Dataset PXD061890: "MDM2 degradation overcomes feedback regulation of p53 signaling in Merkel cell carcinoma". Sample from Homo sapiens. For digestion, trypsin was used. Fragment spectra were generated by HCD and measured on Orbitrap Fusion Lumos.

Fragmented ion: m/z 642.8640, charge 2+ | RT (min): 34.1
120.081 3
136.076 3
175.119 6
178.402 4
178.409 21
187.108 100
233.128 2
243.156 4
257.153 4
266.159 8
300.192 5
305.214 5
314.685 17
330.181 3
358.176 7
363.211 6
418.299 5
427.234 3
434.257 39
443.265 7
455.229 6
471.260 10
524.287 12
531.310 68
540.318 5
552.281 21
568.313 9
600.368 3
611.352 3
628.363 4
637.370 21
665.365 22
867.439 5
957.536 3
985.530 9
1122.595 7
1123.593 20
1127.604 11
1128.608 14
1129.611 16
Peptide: [TMTpro]-EPPPPYLPA - 0.98
Chemical formula: C56[13C]7H94N10[15N]2O16; Precursor mass error: +3.7 ppm; Cleavages seen: 5 of 8; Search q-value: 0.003; Protein match: Lysosomal-associated transmembrane protein 4A (LAPTM4A, Q15012); Protein positions: 225-233; Measured neutral mass: 1283.713 Da; Order not fixed by the main ion series: P4-Y6, P8-A9
Interpreted peaks:
120.081 3 unknown
136.076 3 imm Y
175.119 6 unknown
178.402 4 unknown
178.409 21 unknown
187.108 100 y2
233.128 2 unknown
243.156 4 unknown
257.153 4 unknown
266.159 8 unknown
300.192 5 y3
305.214 5 cleaved tag
314.685 17 unknown
330.181 3 unknown
358.176 7 internal PPY
363.211 6 unknown
418.299 5 unknown
427.234 3 unknown
434.257 39 b1
443.265 7 unknown
455.229 6 internal PPPY
471.260 10 internal PPYL
524.287 12 unknown
531.310 68 b2
540.318 5 unknown
552.281 21 internal PPPPY
568.313 9 internal PPPYL
600.368 3 a3
611.352 3 unknown
628.363 4 b3
637.370 21 unknown
665.365 22 internal PPPPYL
867.439 5 unknown
957.536 3 a6
985.530 9 b6
1122.595 7 unknown
1123.593 20 unknown
1127.604 11 unknown
1128.608 14 unknown
1129.611 16 unknown